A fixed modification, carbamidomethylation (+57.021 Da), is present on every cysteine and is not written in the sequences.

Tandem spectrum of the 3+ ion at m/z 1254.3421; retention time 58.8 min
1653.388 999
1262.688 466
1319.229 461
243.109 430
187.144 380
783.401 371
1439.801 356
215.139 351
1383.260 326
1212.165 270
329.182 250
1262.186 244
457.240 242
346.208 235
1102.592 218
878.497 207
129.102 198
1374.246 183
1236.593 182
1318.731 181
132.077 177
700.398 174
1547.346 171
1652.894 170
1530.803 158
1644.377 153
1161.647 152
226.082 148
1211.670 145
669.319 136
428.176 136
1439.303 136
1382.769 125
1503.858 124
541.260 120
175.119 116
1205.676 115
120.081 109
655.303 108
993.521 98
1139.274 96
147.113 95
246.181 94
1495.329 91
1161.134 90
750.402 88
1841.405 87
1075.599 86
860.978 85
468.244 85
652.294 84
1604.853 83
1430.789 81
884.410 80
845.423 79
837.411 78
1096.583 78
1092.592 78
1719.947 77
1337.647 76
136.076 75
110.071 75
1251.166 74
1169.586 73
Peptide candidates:
1. TLNQPDSQLQLTTGNGLFLSEGLKLVDKFLEDVK (confident)
PTMs: none; Calculated monoisotopic mass: 3759.9935 Da; Error: +2.9 ppm; Matched intensity: 57%; Protein: Alpha-1-antitrypsin (SERPINA1, P01009); Position in protein: 126-159; Organism: Homo sapiens; Measured neutral mass: 3760.004 Da
Marked peaks:
- y23²⁺ isotope, 1262.688
- y24²⁺ isotope, 1319.229
- a2, 187.144
- y26²⁺ isotope, 1439.801
- b2, 215.139
- y25²⁺ isotope, 1383.260
- y22²⁺ isotope, 1212.165
- b3, 329.182
- y23²⁺, 1262.186
- b4, 457.240
- y7, 878.497
- y1-H2O, 129.102
- y25-NH3²⁺, 1374.246
- y24²⁺, 1318.731
- y30²⁺, 1652.894
- y30-NH3²⁺, 1644.377
- y22²⁺, 1211.670
- b6, 669.319
- int(QPDS), 428.176
- y26²⁺, 1439.303
- y25²⁺, 1382.769
- int(PDSQL), 541.260
- y10, 1205.676
- immonium F, 120.081
- y8, 993.521
- y1, 147.113
- y2, 246.181
- y21²⁺, 1161.134
- y6, 750.402
- y19²⁺, 1075.599
- b6-NH3, 652.294
- y26-NH3²⁺, 1430.789
- b8, 884.410
- y9, 1092.592
- y15, 1719.947

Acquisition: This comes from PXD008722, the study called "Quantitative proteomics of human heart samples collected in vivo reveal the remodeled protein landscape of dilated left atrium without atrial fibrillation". Species: Homo sapiens. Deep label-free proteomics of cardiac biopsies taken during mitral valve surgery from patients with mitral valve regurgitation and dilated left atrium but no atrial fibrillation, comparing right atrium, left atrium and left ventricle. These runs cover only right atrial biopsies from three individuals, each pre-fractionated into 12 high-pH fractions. The sample: material: right atrium biopsy; clinical group: mitral valve regurgitation; fraction: 5. The protease here was trypsin. Fragmentation was carried out by HCD, with Q Exactive as the instrument.